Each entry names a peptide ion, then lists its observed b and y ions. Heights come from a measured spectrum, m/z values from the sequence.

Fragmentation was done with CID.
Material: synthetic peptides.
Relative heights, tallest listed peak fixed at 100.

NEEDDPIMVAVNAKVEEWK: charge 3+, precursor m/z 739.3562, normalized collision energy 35
231.621	1	y3++
244.093	15	b2
296.142	1	y4++
333.192	7	y2
373.135	12	b3
409.724	1	y6++
445.243	2	y7++
462.235	2	y3
488.162	7	b4
502.264	4	y8++
551.798	3	y9++
587.317	20	y10++
591.277	4	y4
603.189	12	b5
636.851	15	y11++
690.346	6	y5
700.242	2	b6
702.371	26	y12++
758.913	5	y13++
807.440	100	y14++
813.326	3	b7
813.396	3	b15++
818.441	3	y6
864.953	49	y15++
877.917	3	b16++
889.478	2	y7
942.438	5	b17++
944.367	16	b8
1003.521	4	y8
1051.509	5	y18++
1102.589	2	y9
1114.472	2	b10
1173.626	4	y10
1213.541	1	b11
1272.695	1	y11
1327.583	1	b12
1398.621	1	b13
1403.735	1	y12

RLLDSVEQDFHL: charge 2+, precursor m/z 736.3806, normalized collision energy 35
269.161	13	y2
270.192	2	b2
383.277	3	b3
407.227	1	b7++
416.229	19	y3
444.217	1	y7++
471.256	1	b8++
498.303	42	b4
528.770	5	b9++
531.256	4	y4
545.246	1	y9++
585.336	3	b5
602.304	1	b10++
658.330	1	y11++
659.315	5	y5
670.833	100	b11++
684.404	11	b6
788.357	4	y6
813.446	15	b7
887.426	1	y7
941.505	8	b8
974.458	25	y8
1056.532	74	b9
1089.485	1	y9
1202.569	1	y10
1203.600	67	b10
1315.653	1	y11
1340.659	1	b11

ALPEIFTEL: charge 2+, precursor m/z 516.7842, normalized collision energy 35
185.128	4	b2
261.145	5	y2
282.181	1	b3
362.192	58	y3
411.224	12	b4
509.261	87	y4
524.308	55	b5
622.345	12	y5
671.376	100	b6
751.387	1	y6
772.424	9	b7
848.440	15	y7
901.467	26	b8

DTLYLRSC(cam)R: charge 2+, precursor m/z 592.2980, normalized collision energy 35
175.119	1	y1
217.082	1	b2
289.645	1	y4++
330.166	1	b3
335.150	1	y2
346.187	1	y5++
422.182	5	y3
425.227	1	b7++
427.719	2	y6++
484.261	3	y7++
493.229	1	b4
505.242	1	b8++
534.785	100	y8++
578.283	1	y4
606.313	1	b5
691.367	1	y5
762.414	2	b6
849.446	1	b7
854.430	1	y6
967.514	1	y7
1009.477	3	b8

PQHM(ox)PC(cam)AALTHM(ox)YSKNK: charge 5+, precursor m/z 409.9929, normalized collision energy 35
130.422	3	y3+++
131.081	1	y2++
147.113	6	y1
159.432	2	y4+++
182.092	4	b3++
195.129	2	y3++
213.787	1	y5+++
226.119	7	b2
255.610	19	b4++
261.156	6	y2
304.136	2	b5++
308.485	10	y7+++
320.177	2	y5++
342.168	22	y8+++
363.178	22	b3
379.862	8	y9+++
384.152	11	b6++
389.251	20	y3
393.694	92	y6++
403.541	35	y10+++
419.670	11	b7++
420.859	10	b11+++
427.220	5	y11+++
455.189	40	b8++
462.224	38	y7++
476.283	20	y4
480.564	29	y12+++
510.213	7	b4
511.731	15	b9++
512.748	100	y8++
512.915	100	y13+++
524.225	2	b13+++
553.236	4	b14+++
562.255	5	b10++
569.290	20	y9++
595.934	8	b15+++
604.808	9	y10++
607.613	1	y15+++
639.346	3	y5
640.327	7	y11++
650.299	1	y16+++
704.302	1	b12++
720.342	1	y12++
785.834	1	b13++
786.381	1	y6
838.333	1	b7
842.386	1	y14++
909.371	1	b8
910.916	1	y15++
923.440	1	y7
950.419	1	b16++
1024.488	1	y8
1137.572	1	y9

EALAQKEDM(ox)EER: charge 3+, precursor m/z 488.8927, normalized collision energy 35
175.119	1	y1
201.087	1	b2
217.106	1	y3++
290.623	1	y4++
304.162	1	y2
314.171	1	b3
348.137	3	y5++
385.208	1	b4
412.658	1	y6++
433.204	3	y3
443.219	1	b8++
476.706	100	y7++
513.267	1	b5
540.735	73	y8++
576.253	31	y9++
580.240	2	y4
581.258	1	b10++
632.796	10	y10++
645.780	1	b11++
668.314	1	y11++
695.266	2	y5
770.404	1	b7
824.309	1	y6
885.431	1	b8
952.404	1	y7
1080.463	1	y8

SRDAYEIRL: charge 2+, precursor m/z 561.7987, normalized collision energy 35
215.606	1	b4++
244.140	6	b2
265.668	1	y4++
288.203	21	y2
347.200	1	y5++
359.167	14	b3
361.659	1	b6++
401.287	91	y3
418.201	1	b7++
430.204	2	b4
440.232	1	y7++
496.251	29	b8++
518.283	1	y8++
530.330	7	y4
593.268	6	b5
693.393	7	y5
722.310	100	b6
764.430	17	y6
835.394	10	b7
879.457	17	y7
991.496	1	b8

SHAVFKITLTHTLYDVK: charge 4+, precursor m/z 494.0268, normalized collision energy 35
147.113	5	y1
181.108	1	y3++
198.106	1	b4++
224.127	1	b6+++
225.098	18	b2
246.181	100	y2
261.822	1	b7+++
292.492	1	y7+++
295.504	1	b8+++
296.135	6	b3
319.181	1	y5++
326.175	1	y8+++
333.199	1	b9+++
335.687	3	b6++
361.208	1	y3
363.869	1	y9+++
369.705	4	y6++
392.229	14	b7++
395.204	8	b4
397.552	3	y10+++
412.568	10	b11+++
435.247	9	y11+++
438.235	5	y7++
442.753	4	b8++
446.251	13	b12+++
477.945	12	y12+++
483.945	5	b13+++
499.295	2	b9++
524.271	9	y4
538.300	4	b14+++
542.272	11	b5
545.301	9	y9++
559.991	7	y14+++
595.824	23	y10++
618.348	12	b11++
629.356	3	y16+++
637.356	6	y5
652.366	8	y11++
668.872	4	b12++
670.367	11	b6
716.414	6	y12++
725.414	7	b13++
738.403	6	y6
783.451	1	b7
806.946	1	b14++
839.482	5	y14++
864.459	5	b15++
875.462	1	y7
884.499	1	b8
943.530	1	y16++
976.510	1	y8
997.583	1	b9
1089.594	1	y9
1098.631	1	b10

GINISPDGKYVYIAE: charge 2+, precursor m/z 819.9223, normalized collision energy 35
285.156	4	b3
332.182	5	y3
398.240	9	b4
443.239	1	y7++
485.272	18	b5
495.245	9	y4
523.269	1	b10++
529.264	1	y9++
572.803	3	b11++
577.790	1	y10++
582.325	3	b6
594.313	2	y5
621.306	1	y11++
654.335	66	b12++
697.352	9	b7
710.877	100	b13++
734.870	2	y13++
746.396	97	b14++
754.373	3	b8
757.377	2	y6
791.412	1	y14++
882.468	4	b9
885.472	1	y7
942.493	2	y8
1045.531	6	b10
1057.520	1	y9
1144.600	32	b11
1154.573	34	y10
1241.605	18	y11
1307.663	35	b12
1354.689	2	y12
1420.747	21	b13
1468.732	1	y13
1491.784	1	b14